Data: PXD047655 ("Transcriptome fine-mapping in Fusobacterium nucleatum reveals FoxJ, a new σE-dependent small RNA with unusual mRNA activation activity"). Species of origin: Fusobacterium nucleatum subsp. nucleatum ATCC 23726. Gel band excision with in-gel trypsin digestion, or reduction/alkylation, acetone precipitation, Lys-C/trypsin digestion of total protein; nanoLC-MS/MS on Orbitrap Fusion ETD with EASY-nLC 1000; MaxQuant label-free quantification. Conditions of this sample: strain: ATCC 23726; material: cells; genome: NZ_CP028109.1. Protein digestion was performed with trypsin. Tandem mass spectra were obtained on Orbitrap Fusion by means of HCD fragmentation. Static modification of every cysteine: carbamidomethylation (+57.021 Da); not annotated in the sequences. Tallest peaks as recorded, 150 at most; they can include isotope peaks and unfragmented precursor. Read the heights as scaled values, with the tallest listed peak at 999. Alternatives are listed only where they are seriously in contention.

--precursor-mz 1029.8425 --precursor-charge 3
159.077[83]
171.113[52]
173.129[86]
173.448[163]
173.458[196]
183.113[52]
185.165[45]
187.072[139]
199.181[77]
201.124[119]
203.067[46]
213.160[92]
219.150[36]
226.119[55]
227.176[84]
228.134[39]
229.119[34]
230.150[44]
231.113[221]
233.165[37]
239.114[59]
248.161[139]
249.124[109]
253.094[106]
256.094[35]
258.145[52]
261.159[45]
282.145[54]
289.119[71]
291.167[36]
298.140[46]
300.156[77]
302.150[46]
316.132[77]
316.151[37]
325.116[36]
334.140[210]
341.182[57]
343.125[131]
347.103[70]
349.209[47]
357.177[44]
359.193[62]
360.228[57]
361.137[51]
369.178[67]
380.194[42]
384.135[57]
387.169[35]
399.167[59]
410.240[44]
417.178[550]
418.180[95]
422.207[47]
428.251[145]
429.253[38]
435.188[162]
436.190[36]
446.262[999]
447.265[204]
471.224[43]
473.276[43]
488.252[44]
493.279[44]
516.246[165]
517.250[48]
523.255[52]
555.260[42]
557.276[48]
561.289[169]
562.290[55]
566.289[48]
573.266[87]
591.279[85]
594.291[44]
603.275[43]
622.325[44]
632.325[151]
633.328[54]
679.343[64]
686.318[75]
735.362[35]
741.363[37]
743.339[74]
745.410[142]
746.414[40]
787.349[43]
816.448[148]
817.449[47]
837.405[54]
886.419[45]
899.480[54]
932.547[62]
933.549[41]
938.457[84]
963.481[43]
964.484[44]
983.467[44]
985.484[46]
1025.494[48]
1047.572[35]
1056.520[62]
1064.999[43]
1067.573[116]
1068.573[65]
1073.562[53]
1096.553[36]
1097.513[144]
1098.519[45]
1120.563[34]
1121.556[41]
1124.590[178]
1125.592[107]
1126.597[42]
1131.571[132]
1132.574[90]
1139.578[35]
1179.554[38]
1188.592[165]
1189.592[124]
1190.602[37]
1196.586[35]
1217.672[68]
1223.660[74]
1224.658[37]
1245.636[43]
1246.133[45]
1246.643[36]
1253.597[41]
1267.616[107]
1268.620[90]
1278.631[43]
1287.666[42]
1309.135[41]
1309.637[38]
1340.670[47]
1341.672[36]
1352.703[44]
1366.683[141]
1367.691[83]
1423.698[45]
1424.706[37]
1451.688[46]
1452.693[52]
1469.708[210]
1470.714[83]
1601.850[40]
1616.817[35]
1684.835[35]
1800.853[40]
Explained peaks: 446.262 [y4], 417.178 [b4-18], 231.113 [int FT-18], 334.140 [b3], 447.265 [y4 13C], 1124.590 [y12-64], 561.289 [y5], 1188.592 [y12], 516.246 [b5-18], 435.188 [b4], 632.325 [y6], 816.448 [y8], 428.251 [y4-18], 745.410 [y7], 187.072 [b2], 248.161 [y2], 1131.571 [y11], 1189.592 [y12 13C], 201.124 [int TV], 1067.573 [y11-64], 249.124 [int FT], 1125.592 [y12-64 13C], 418.180 [b4-18 13C], 213.160 [int IV], 1132.574 [y11 13C], 573.266 [b6-18], 173.129 [int TV-28], 591.279 [b6], 159.077 [a2], 300.156 [int LAD], 316.132 [b3-18], 1223.660 [y13-64], 1068.573 [y11-64 13C], 239.114 [int TH], 562.290 [y5 13C], 226.119 [int GPA], 899.480 [y9-64], 633.328 [y6 13C], 258.145 [int TVG], 183.113 [int TV-18], 171.113 [int GI], 517.250 [b5-18 13C], 566.289 [y11(2+)], 817.449 [y8 13C], 349.209 [y3], 298.140 [int DVT-18], 185.165 [int IV-28], 964.484 [y9 13C], 1352.703 [y14-64], 230.150 [y2-18], 963.481 [y9], 1287.666 [y13], 1126.597 [y12-64 13C2], 746.414 [y7 13C], 1800.853 [b17], 429.253 [y4-18 13C], 1190.602 [y12 13C2], 1224.658 [y13-64 13C], 316.151 [int DVT], 436.190 [b4 13C], 1616.817 [y16], 387.169 [int PAM[Oxidation]A], 229.119 [int EV]
Suggested sequence: DAFTVGIVDDVTHTSLEVGPAM[Oxidation]ALADPTTK [very strong]
Chemical formula: C134H215N33O48S | Calculated monoisotopic mass: 3086.5118 Da | Precursor mass error: -2.0 ppm | Cleavages seen: 16 of 29 | From protein: Pyruvate synthase (nifJ, D5RD18) | Position in protein: 388-417 | Organism: Fusobacterium nucleatum | Measured neutral mass: 3086.506 Da | Residues whose order the peaks leave open: D1-A2, V5-G6, I7-T14, S15-E17, P20-A21, T29-K30